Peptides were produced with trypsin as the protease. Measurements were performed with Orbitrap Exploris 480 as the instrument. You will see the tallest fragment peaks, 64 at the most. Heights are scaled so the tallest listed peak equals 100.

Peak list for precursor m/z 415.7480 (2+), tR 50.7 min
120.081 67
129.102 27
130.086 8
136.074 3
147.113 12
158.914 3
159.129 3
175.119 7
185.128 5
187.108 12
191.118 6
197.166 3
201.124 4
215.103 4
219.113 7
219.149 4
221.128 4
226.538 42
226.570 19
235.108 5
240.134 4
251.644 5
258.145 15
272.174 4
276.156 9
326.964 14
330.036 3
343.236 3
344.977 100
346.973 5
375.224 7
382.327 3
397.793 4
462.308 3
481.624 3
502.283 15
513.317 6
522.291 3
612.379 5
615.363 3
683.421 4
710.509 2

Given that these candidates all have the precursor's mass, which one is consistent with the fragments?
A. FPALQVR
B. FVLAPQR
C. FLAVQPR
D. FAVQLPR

Candidate D: FAVQLPR. b and y ions matched to peaks: 2 for A, 2 for B, 3 for C and 6 for D.

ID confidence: very high, 98%
Fragment ions: 175.119 is y1 | 272.174 is y2 | 513.317 is y4 | 612.379 is y5 | 683.421 is y6 | 219.113 is b2 | 191.118 is a2 | 120.081 is imm. F